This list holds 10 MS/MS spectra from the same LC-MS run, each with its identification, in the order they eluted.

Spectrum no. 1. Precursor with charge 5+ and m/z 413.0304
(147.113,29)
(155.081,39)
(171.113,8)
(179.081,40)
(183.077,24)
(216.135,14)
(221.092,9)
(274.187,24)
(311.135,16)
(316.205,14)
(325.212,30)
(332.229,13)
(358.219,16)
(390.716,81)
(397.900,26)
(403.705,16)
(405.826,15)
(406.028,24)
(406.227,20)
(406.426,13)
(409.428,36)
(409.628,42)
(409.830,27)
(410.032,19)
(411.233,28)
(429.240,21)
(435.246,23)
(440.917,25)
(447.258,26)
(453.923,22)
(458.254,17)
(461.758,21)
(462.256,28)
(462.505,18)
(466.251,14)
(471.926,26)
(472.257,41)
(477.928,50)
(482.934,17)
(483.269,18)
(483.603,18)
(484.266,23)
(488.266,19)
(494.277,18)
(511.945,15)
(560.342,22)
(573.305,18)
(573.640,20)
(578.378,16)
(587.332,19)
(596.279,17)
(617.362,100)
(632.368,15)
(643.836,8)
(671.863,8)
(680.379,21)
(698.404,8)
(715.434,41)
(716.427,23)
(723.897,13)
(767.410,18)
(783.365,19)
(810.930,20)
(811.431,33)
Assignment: SKKPSSSSLRNSSPIRMAK - 90%
Neutral mass: 2060.116 Da
Order not shown by the fragments: S1-K2, S8-S13, P14-A18
Peak identities: {"y1": 147.113, "b2": 216.135, "y6(2+)": 358.219, "precursor-18(5+)": 409.428, "precursor-17(5+)": 409.628, "precursor-17(5+) 13C": 409.830, "precursor-17(5+) 13C2": 410.032, "y12(3+)": 453.923, "y13(3+)": 482.934, "y13(3+) 13C": 483.269, "y13(3+) 13C2": 483.603, "y4-17": 488.266, "y14(3+)": 511.945, "y16(3+)": 573.305, "y16(3+) 13C": 573.640, "y12-17(2+)": 671.863, "y12(2+)": 680.379, "y6-17": 698.404, "y6": 715.434, "y13(2+)": 723.897, "y14(2+)": 767.410, "y15(2+)": 810.930, "y15(2+) 13C": 811.431}

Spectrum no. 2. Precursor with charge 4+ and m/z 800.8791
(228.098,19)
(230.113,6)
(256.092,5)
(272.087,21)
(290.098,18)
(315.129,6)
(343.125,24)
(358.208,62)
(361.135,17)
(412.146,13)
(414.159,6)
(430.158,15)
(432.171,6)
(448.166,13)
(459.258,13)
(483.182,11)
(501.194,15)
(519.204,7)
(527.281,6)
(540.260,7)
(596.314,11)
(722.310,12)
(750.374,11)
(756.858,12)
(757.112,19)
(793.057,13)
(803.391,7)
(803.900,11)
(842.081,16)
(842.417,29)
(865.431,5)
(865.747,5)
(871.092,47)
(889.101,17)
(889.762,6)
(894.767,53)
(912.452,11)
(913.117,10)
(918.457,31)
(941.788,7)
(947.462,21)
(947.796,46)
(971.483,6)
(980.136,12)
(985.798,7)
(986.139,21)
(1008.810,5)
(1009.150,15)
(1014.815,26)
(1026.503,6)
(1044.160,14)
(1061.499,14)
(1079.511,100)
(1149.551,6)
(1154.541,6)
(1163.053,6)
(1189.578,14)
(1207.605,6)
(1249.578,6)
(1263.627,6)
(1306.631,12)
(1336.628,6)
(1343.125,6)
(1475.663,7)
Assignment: ASSDSAASFEVVRQC(+57.02)PTAEKPEQEHTPNK - 99%
Neutral mass: 3199.487 Da
Order not shown by the fragments: A1-S2, E10-C15, P16-E19, P21-E24, P27-K29
Peak identities: {"b3-18": 228.098, "SAA internal": 230.113, "SSD-18 internal": 272.087, "SSD internal": 290.098, "b4-18": 343.125, "y3": 358.208, "b4": 361.135, "b5-18": 430.158, "b5": 448.166, "y4": 459.258, "b6-18": 501.194, "b6": 519.204, "PTAEK internal": 527.281, "y9(2+)": 540.260, "y5": 596.314, "PEQEHT internal": 722.310, "y20(3+)": 793.057, "y14(2+)": 803.391, "y14(2+) 13C": 803.900, "y21(3+)": 842.081, "y21(3+) 13C": 842.417, "y22(3+)": 871.092, "y23(3+)": 894.767, "y24(3+)": 918.457, "y25(3+)": 947.462, "y25(3+) 13C": 947.796, "y26(3+)": 985.798, "y26(3+) 13C": 986.139, "y27(3+)": 1014.815, "b20(2+)": 1061.499, "y9": 1079.511, "y10": 1207.605}

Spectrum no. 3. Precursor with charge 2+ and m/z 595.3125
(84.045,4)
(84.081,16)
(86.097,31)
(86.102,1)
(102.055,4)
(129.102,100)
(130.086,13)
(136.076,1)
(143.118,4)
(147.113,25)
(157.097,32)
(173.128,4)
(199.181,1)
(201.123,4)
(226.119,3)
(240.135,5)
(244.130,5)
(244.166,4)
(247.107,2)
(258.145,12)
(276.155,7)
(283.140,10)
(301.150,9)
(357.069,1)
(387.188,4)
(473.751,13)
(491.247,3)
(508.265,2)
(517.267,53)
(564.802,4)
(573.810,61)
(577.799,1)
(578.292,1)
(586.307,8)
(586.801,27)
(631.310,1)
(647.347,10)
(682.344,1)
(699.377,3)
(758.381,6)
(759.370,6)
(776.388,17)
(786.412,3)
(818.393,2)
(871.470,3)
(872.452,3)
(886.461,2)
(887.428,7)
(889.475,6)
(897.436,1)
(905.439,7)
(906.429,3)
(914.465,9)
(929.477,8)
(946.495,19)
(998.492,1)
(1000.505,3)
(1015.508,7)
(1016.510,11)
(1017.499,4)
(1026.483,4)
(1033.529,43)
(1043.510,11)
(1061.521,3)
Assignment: (+43.01)-ISGLERSQEK - 99%
Neutral mass: 1188.610 Da
Order not shown by the fragments: none
Peak identities: {"immonium E-18": 84.045, "immonium K-17": 84.081, "immonium L/I": 86.097, "immonium E": 102.055, "a1": 129.102, "y1-17": 130.086, "y1": 147.113, "b1": 157.097, "b2-18": 226.119, "b2": 244.130, "y2-18": 258.145, "y2": 276.155, "b3-18": 283.140, "b3": 301.150, "y3-17": 387.188, "y8(2+)": 473.751, "y4": 491.247, "y9-18(2+)": 508.265, "y9(2+)": 517.267, "precursor-18(2+)": 586.307, "precursor-17(2+)": 586.801, "y5": 647.347, "b6": 699.377, "y6-18": 758.381, "y6-17": 759.370, "y6": 776.388, "b7": 786.412, "y7-18": 871.470, "y7-17": 872.452, "y7": 889.475, "b8-17": 897.436, "b8": 914.465, "y8-17": 929.477, "y8": 946.495, "y9-18": 1015.508, "y9-17": 1016.510, "b9-17": 1026.483, "y9": 1033.529, "b9": 1043.510}

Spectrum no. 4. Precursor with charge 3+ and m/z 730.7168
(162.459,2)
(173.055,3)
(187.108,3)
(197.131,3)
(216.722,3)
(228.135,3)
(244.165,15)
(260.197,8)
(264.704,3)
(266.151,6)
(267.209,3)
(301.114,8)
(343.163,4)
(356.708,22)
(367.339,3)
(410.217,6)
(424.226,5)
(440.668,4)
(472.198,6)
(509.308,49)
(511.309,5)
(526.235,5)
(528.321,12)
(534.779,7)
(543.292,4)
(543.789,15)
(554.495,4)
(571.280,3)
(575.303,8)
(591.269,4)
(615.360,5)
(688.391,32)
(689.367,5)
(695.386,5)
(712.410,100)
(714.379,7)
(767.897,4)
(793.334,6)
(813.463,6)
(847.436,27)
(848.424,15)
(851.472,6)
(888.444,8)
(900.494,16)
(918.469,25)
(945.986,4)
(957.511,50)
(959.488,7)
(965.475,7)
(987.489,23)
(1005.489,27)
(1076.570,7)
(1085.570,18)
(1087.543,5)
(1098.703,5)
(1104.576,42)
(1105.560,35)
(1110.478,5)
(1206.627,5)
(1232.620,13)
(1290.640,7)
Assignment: ADVERYIASVQGSTPSPRQK with an M+1 precursor - 90%
Neutral mass: 2189.129 Da (M+1 peak)
Order not shown by the fragments: A1-R5, Y6-I7, P17-K20
Peak identities: {"SV internal": 187.108, "VQ internal": 228.135, "GSTP internal": 343.163, "y6(2+)": 356.708, "b7(2+)": 424.226, "y4-17": 511.309, "y4": 528.321, "y10-17(2+)": 534.779, "y10(2+)": 543.292, "b10-18(2+)": 543.789, "b5": 571.280, "y5": 615.360, "y6-17": 695.386, "y6": 712.410, "y7": 813.463, "b7": 847.436, "y8": 900.494, "b8": 918.469, "y9": 957.511, "b9-18": 987.489, "b9": 1005.489, "a10": 1076.570, "y10": 1085.570, "b10-17": 1087.543, "b10": 1104.576, "b11": 1232.620}

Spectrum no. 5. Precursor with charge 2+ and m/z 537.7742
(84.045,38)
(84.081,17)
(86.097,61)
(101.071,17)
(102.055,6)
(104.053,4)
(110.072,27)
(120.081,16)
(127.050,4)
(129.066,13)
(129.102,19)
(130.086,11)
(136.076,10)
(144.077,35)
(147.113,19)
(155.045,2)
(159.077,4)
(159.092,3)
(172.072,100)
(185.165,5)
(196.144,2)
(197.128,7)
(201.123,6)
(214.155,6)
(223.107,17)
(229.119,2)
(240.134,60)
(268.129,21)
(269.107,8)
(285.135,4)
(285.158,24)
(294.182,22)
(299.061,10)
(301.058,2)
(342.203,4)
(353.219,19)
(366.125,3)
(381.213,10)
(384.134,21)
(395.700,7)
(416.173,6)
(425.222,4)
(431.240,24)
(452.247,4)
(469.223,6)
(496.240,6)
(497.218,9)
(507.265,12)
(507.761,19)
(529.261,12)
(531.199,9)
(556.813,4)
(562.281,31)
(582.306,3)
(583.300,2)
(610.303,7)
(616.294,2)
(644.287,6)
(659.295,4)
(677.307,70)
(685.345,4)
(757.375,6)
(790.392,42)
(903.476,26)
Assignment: (+43.01)-QLLDMHFK - 99%
Neutral mass: 1073.534 Da
Order not shown by the fragments: none
Peak identities: {"immonium Q-17": 84.045, "immonium K-17": 84.081, "immonium L/I": 86.097, "immonium Q": 101.071, "immonium M": 104.053, "immonium H": 110.072, "immonium F": 120.081, "y1-18": 129.102, "y1-17": 130.086, "a1": 144.077, "y1": 147.113, "b1": 172.072, "LD-28 internal": 201.123, "LD internal": 229.119, "b2-17": 268.129, "MH internal": 269.107, "HF internal": 285.135, "b2": 285.158, "y2": 294.182, "LLD internal": 342.203, "b3-17": 381.213, "DMH internal": 384.134, "y6(2+)": 395.700, "MHF internal": 416.173, "y3": 431.240, "y7(2+)": 452.247, "b4-17": 496.240, "LDMH internal": 497.218, "precursor-17(2+)": 529.261, "DMHF internal": 531.199, "y4": 562.281, "y5-18": 659.295, "y5": 677.307, "y6": 790.392, "y7": 903.476}

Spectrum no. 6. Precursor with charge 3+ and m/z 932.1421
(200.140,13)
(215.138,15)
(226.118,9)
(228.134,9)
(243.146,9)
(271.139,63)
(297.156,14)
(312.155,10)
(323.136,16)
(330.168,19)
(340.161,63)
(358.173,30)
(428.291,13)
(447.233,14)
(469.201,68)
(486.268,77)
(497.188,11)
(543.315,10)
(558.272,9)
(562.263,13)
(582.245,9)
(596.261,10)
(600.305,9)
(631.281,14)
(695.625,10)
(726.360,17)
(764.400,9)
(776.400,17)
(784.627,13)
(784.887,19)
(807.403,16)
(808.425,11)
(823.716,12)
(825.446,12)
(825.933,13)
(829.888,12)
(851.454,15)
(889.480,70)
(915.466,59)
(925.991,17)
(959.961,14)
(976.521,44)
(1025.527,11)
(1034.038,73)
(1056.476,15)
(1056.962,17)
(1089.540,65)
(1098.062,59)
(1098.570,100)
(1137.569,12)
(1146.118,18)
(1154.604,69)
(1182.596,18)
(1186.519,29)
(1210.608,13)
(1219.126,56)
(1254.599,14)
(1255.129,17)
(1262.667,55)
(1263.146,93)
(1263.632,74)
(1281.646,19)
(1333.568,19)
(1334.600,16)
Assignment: (+43.01)-NLSELQDTSLQQLVSQRHSTPQNK - 90%
Neutral mass: 2793.404 Da
Order not shown by the fragments: N1-L2, S9-L10, Q11-L13, S15-T20, P21-K24
Peak identities: {"PQ internal": 226.118, "a2": 243.146, "b2": 271.139, "LSE-18 internal": 312.155, "LSE internal": 330.168, "b3-18": 340.161, "b3": 358.173, "b4-18": 469.201, "y4": 486.268, "b5": 600.305, "y14(2+)": 825.933, "y16(2+)": 925.991, "y17(2+)": 976.521, "y18-17(2+)": 1025.527, "y18(2+)": 1034.038, "y19-17(2+)": 1089.540, "y19(2+)": 1098.062, "y19(2+) 13C": 1098.570, "y20(2+)": 1154.604, "y10": 1182.596, "y21-17(2+)": 1210.608, "y21(2+)": 1219.126, "b11-18": 1254.599, "y11-18": 1263.632, "y11": 1281.646}

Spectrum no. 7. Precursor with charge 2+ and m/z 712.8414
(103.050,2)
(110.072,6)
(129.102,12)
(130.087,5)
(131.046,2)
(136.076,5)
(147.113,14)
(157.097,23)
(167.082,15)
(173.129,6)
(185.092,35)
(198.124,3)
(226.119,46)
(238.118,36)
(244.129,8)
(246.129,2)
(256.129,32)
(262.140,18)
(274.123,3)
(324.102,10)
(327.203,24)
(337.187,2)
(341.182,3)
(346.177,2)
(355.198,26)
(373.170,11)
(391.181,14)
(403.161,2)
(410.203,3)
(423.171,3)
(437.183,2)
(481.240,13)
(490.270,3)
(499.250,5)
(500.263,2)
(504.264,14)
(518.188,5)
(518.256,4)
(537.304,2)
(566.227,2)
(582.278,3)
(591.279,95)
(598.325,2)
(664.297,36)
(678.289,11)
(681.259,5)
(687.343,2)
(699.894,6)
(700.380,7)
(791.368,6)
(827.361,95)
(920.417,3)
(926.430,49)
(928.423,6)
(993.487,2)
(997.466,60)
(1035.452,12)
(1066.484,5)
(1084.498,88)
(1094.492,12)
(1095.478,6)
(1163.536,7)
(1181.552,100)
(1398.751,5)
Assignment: (+43.01)-SLPSAVYC(+57.02)IEDK - 99%
Neutral mass: 1423.668 Da
Order not shown by the fragments: none
Peak identities: {"a1": 103.050, "y1-18": 129.102, "y1-17": 130.087, "b1": 131.046, "immonium Y": 136.076, "y1": 147.113, "PS-28 internal": 157.097, "PS-18 internal": 167.082, "PS internal": 185.092, "b2-18": 226.119, "PSA-18 internal": 238.118, "b2": 244.129, "C(+57.02)I-28 internal": 246.129, "PSA internal": 256.129, "y2": 262.140, "C(+57.02)I internal": 274.123, "YC(+57.02) internal": 324.102, "b3": 341.182, "PSAV internal": 355.198, "y3-18": 373.170, "y3": 391.181, "b4-18": 410.203, "VYC(+57.02) internal": 423.171, "YC(+57.02)I internal": 437.183, "b5-18": 481.240, "b5": 499.250, "y4": 504.264, "C(+57.02)IED internal": 518.188, "YC(+57.02)IE internal": 566.227, "y10-18(2+)": 582.278, "y10(2+)": 591.279, "b6": 598.325, "y5": 664.297, "PSAVYC(+57.02) internal": 678.289, "y6": 827.361, "y7": 926.430, "y8": 997.466, "y9-18": 1066.484, "y9": 1084.498, "b10": 1163.536, "y10": 1181.552}

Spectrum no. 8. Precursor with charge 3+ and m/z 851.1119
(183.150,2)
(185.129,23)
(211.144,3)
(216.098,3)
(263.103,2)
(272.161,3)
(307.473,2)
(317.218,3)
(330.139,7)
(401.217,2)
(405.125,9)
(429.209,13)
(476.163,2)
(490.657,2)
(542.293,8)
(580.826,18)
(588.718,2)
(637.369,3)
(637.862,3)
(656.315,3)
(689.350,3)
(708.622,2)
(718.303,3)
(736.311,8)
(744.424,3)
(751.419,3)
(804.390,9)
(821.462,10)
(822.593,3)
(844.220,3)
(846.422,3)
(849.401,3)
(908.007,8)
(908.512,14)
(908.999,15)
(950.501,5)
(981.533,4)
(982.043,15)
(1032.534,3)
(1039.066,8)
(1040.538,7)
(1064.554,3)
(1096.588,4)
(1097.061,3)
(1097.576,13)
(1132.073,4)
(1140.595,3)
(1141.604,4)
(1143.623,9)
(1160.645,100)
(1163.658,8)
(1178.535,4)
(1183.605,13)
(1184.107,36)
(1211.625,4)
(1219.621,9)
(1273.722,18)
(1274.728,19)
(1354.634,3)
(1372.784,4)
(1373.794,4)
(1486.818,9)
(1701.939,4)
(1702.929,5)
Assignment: LASSDDFISQNVIPLEAYRNGLK with an M+1 precursor - 85%
Neutral mass: 2550.314 Da (M+1 peak)
Order not shown by the fragments: L1-A2, S9-Q10, P14-L15, A17-N20, G21-K23
Peak identities: {"IP-28 internal": 183.150, "b2": 185.129, "IP internal": 211.144, "SQ internal": 216.098, "DF internal": 263.103, "b3": 272.161, "y3": 317.218, "SQN internal": 330.139, "SSDD internal": 405.125, "SQNV internal": 429.209, "y10(2+)": 580.826, "y11(2+)": 637.369, "b7-18": 718.303, "b7": 736.311, "y7": 821.462, "b8": 849.401, "y16(2+)": 908.007, "y16(2+) 13C": 908.512, "y8": 950.501, "y17(2+)": 981.533, "y17(2+) 13C": 982.043, "y18(2+)": 1039.066, "y19(2+)": 1096.588, "y10-17": 1143.623, "y10": 1160.645, "b11": 1178.535, "y21(2+)": 1183.605, "y21(2+) 13C": 1184.107, "y11": 1273.722, "y11 13C": 1274.728, "y12": 1372.784, "y12 13C": 1373.794, "y13": 1486.818, "y15": 1701.939, "y15 13C": 1702.929}

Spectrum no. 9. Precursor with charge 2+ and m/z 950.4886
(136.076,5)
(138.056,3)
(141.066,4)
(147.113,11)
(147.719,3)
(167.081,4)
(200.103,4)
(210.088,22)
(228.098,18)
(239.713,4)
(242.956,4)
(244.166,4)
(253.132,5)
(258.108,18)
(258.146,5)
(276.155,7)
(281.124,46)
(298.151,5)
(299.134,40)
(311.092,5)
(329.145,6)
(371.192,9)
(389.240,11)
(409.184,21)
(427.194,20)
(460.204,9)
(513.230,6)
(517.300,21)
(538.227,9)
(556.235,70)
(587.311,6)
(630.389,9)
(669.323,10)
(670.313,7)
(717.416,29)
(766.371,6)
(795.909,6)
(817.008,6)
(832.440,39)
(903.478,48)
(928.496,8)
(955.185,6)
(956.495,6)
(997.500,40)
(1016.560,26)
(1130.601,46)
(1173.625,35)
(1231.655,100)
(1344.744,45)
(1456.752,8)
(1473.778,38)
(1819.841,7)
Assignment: (+43.01)-PSAQEITNLADSLQLEK - 99%
Neutral mass: 1898.963 Da
Order not shown by the fragments: none
Peak identities: {"b1": 141.066, "y1": 147.113, "a2": 200.103, "b2-18": 210.088, "b2": 228.098, "QE internal": 258.108, "y2-18": 258.146, "y2": 276.155, "b3-18": 281.124, "b3": 299.134, "AQE internal": 329.145, "QEI internal": 371.192, "y3": 389.240, "b4-18": 409.184, "b4": 427.194, "y4": 517.300, "b5-18": 538.227, "b5": 556.235, "y5": 630.389, "b6": 669.323, "y6": 717.416, "y7": 832.440, "y8": 903.478, "b9": 997.500, "y9": 1016.560, "y10": 1130.601, "y11": 1231.655, "y12": 1344.744, "y13-17": 1456.752, "y13": 1473.778}

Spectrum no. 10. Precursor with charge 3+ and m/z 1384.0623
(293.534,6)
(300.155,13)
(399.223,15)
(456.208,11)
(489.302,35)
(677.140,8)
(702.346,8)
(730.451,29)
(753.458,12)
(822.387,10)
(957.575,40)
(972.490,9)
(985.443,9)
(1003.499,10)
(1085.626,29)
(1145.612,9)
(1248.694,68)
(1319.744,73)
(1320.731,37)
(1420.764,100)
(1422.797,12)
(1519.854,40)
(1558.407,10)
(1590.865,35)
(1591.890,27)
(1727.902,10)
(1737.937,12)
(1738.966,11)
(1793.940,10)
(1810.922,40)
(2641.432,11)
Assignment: AVEVIQLNGPGVHTFTFPQTEFFAVTAYQNIQITQLK - 90%
Neutral mass: 4149.165 Da
Order not shown by the fragments: A1-E3, I5-L7, N8-F17, P18-F22, N30-I31, Q32-I33, T34-K37
Peak identities: {"b3": 300.155, "b4": 399.223, "PQTE internal": 456.208, "y4": 489.302, "y6": 730.451, "b7": 753.458, "y8": 957.575, "y9": 1085.626, "y10": 1248.694, "y11": 1319.744, "y12": 1420.764, "y13": 1519.854, "y14": 1590.865, "y15": 1737.937, "b17-17": 1793.940, "b17": 1810.922}

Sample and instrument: Sample organism: Homo sapiens. The sample: strain: U2OS; treatment: hydroxyurea; time: 2 h; extract: His10-SUMO-2 conjugate purification (denaturing). The proteins underwent trypsin digestion. Method used for fragmentation: HCD.